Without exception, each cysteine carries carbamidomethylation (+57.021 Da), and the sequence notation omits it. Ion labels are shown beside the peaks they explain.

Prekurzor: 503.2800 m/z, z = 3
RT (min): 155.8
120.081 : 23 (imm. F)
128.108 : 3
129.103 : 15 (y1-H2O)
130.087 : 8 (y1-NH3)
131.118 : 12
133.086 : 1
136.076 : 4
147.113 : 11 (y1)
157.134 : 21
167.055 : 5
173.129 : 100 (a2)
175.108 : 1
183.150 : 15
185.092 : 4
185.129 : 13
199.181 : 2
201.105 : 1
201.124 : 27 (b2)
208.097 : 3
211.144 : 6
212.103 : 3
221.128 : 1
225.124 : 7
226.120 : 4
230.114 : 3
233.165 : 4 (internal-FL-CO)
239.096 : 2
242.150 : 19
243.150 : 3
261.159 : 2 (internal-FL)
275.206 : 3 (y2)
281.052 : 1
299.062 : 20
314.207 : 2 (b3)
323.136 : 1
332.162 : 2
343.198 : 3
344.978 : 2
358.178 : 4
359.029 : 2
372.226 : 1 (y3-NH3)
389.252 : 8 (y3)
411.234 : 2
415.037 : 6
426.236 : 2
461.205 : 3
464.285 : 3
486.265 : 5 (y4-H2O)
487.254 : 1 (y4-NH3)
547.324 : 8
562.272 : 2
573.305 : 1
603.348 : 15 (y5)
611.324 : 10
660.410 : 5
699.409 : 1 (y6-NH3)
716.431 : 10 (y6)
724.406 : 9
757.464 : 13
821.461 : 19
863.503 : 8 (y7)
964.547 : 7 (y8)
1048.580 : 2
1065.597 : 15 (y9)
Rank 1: SLLQ[Deamidated]TTFLVDNKK
Estimated confidence: 55%
Close rivals: SLLQTTFLVDNKK as its M+1 isotope 30%
From protein: N-alpha-acetyltransferase 35, NatC auxiliary subunit (NAA35, Q5VZE5) | Location: 369-381 | Protein's organism: Homo sapiens | Measured neutral mass: 1506.818 Da

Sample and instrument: Sampled organism(s): Homo sapiens. Sample details: strain: HEK293T; material: cells; method: Q Exactive, data-dependent MS/MS. The sample was digested using trypsin. The fragments were produced by HCD.